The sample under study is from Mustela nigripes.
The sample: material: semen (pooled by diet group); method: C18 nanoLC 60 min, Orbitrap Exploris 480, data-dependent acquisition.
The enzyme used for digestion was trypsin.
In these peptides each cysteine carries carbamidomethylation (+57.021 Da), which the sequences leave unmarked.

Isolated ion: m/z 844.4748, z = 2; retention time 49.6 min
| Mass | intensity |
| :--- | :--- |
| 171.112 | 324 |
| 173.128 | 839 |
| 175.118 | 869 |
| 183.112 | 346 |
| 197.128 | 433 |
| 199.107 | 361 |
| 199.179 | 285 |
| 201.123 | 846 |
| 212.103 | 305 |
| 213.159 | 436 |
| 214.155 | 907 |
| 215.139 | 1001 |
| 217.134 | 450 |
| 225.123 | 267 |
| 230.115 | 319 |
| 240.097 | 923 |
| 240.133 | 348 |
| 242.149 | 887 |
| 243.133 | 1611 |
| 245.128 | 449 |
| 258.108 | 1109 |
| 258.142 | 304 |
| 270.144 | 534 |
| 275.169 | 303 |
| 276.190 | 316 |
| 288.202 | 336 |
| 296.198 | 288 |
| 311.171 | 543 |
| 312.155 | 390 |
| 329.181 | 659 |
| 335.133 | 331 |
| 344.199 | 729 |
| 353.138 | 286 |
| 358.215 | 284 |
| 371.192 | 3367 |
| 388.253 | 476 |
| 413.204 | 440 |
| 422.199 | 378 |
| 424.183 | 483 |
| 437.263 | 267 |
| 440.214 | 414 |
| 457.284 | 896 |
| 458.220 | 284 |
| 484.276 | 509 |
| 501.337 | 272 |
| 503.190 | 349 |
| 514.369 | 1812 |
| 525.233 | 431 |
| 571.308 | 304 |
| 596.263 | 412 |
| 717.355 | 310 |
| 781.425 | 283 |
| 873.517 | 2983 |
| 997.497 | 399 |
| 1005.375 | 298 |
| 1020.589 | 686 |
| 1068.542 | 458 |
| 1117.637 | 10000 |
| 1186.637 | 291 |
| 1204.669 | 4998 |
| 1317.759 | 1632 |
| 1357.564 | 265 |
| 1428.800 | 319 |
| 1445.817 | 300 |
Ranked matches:
  IEQLSPFPFDLLLR, confident
Modified residues: none
Monoisotopic mass: 1686.9345 Da
Error: +0.3 ppm
Bond coverage: 9 of 13
From protein: 2-oxoglutarate dehydrogenase complex component E1 (OGDH, A0A8U0VAT1)
Matched peaks: {"173.128": "int LS-CO", "175.118": "y1+", "183.112": "int LS-H2O", "201.123": "int LS", "214.155": "int QL-CO", "215.139": "a2+", "217.134": "int PF-CO", "225.123": "b2-H2O+", "230.115": "int EQ-CO", "240.097": "int EQ-H2O", "242.149": "int QL", "243.133": "b2+", "245.128": "int PF", "258.108": "int EQ", "288.202": "y2+", "311.171": "int QLS-H2O", "329.181": "int QLS", "371.192": "b3+", "437.263": "y7++", "458.220": "int EQLS", "484.276": "b4+", "514.369": "y4+", "571.308": "b5+", "717.355": "int PFPFDL", "873.517": "y7+", "1020.589": "y8+", "1117.637": "y9+", "1204.669": "y10+", "1317.759": "y11+", "1428.800": "y12-NH3+", "1445.817": "y12+"}